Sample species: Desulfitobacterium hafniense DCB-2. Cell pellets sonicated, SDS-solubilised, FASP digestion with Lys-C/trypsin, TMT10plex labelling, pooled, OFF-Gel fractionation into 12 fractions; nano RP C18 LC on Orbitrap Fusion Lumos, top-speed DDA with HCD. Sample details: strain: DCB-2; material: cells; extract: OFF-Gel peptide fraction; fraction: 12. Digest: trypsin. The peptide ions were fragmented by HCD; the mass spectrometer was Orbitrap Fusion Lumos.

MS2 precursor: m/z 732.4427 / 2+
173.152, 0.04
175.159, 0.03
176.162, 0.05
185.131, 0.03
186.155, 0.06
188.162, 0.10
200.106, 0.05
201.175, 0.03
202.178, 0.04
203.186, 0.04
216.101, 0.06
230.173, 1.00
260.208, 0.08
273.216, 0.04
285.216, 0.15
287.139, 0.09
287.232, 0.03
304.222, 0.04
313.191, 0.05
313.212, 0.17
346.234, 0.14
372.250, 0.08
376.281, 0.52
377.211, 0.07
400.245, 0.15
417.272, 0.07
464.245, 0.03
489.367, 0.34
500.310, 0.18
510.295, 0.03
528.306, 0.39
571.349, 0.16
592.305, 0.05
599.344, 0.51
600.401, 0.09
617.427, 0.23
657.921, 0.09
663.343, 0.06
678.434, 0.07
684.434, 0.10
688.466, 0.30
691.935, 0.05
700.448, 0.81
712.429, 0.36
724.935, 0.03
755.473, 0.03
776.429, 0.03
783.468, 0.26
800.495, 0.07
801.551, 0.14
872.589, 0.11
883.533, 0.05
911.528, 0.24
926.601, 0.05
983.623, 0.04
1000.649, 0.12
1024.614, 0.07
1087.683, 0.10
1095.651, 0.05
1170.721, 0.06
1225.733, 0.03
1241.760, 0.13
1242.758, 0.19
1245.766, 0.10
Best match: (+229.16)-M(+15.99)SQALAQLK(+229.16)
Est. probability: 99%
Competing matches: none
Intensity explained: 69%
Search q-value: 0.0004
Species: Desulfitobacterium hafniense
Observed mass: 1462.871 Da
Order not shown by the fragments: none
Fragment assignments:
cleaved tag	230.17
SQA internal	287.14
QAL internal	313.19
y1	376.28
b1	377.21
b2-64	400.25
b2	464.25
y2	489.37
b3-64	528.31
b3	592.31
b4-64	599.34
y3-17	600.40
y3	617.43
b4	663.34
y4	688.47
parent-64(2+)	700.45
b5-64	712.43
b5	776.43
b6-64	783.47
y5	801.55
y6	872.59
b7-64	911.53
y7-17	983.62
y7	1000.65
b8-64	1024.61
y8	1087.68